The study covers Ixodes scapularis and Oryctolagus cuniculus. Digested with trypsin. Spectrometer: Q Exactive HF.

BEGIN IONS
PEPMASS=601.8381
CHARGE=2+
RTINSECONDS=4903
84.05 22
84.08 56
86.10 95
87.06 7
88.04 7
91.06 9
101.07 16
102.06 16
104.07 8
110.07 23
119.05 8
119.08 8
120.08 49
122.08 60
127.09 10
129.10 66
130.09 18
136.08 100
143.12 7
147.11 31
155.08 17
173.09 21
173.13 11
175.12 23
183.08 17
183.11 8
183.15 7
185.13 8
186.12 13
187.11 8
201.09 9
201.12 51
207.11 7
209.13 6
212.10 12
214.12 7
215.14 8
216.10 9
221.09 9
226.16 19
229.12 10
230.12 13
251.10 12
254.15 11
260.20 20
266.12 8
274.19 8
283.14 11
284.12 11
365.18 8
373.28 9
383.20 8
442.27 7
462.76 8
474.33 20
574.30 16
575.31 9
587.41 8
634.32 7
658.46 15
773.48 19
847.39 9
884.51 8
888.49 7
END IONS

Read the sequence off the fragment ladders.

In neutral form, the 2+ precursor at m/z 601.8381 has a mass of 1201.662 Da.

y ladder (C-terminus first), start = water + proton (19.018):
y1 147.11: +128.09 = K
y2 260.20: +113.09 = L/I
y3 373.28: +113.08 = L/I
y4 474.33: +101.05 = T
y5 587.41: +113.08 = L/I
y6 658.46: +71.05 = A
y7 773.48: +115.02 = D
MH+ exceeds the last y ion by 429.19, corresponding to an unread stretch

So far the sequence reads (429.19 Da)DALTLLK, with masses in place of the unread parts. Mass does not tell L from I, so L stands for either.

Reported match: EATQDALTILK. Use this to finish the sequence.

429.19 = EATQ (calculated 429.186)
The whole peptide comes to 1201.655 Da, against 1201.662 measured.

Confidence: 99%
Annotated peaks:
| m/z | ion |
|---|---|
| 84.05 | E-H2O immonium |
| 84.08 | K-NH3 immonium |
| 86.10 | L/I immonium |
| 88.04 | D immonium |
| 101.07 | Q immonium |
| 102.06 | a1 |
| 129.10 | y1-H2O |
| 130.09 | y1-NH3 |
| 147.11 | y1 |
| 173.09 | a2 |
| 183.08 | b2-H2O |
| 201.09 | b2 |
| 260.20 | y2 |
| 284.12 | b3-H2O |
| 373.28 | y3 |
| 442.27 | y8-H2O²⁺ |
| 474.33 | y4 |
| 587.41 | y5 |
| 658.46 | y6 |
| 773.48 | y7 |
| 884.51 | y8-NH3 |